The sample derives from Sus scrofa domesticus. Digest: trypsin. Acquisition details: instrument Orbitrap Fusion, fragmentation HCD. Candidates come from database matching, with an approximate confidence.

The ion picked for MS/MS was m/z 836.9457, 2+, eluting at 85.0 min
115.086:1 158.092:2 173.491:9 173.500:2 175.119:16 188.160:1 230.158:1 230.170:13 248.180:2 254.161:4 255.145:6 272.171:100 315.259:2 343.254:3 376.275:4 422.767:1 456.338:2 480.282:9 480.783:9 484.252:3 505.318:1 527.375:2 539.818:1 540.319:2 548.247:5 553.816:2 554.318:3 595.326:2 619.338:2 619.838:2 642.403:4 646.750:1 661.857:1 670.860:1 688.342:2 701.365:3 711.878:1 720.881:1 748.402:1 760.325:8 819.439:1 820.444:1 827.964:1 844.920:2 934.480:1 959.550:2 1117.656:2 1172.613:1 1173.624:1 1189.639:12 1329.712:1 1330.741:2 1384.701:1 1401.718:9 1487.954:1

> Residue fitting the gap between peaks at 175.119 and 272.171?
It works out to 97.052, which fits proline (P) (residue mass 97.053).

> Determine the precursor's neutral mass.
1671.877 Da, calculated as (m/z − 1.00728) × 2.

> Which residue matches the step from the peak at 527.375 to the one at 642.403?
The peaks are 115.028 apart, matching aspartate (D) with residue mass 115.027.

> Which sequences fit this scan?
[TMT6plex]-LIADFREDPDPR, 99%

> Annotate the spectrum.
175.119 → y(1)
272.171 → y(2)
484.252 → y(4)
343.254 → b(1)
456.338 → b(2)
527.375 → b(3)
642.403 → b(4)
1189.639 → b(8)
595.326 → b(8)++
1401.718 → b(10)
701.365 → b(10)++
158.092 → y(1)-NH3
254.161 → y(2)-H2O
255.145 → y(2)-NH3
1172.613 → b(8)-NH3
1384.701 → b(10)-NH3
315.259 → a(1)
548.247 → DFRE internal
230.170 → cleaved tag
1173.624 → b(8)-NH3 isotope

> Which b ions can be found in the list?
b1, b2, b3, b4, b8 and b10.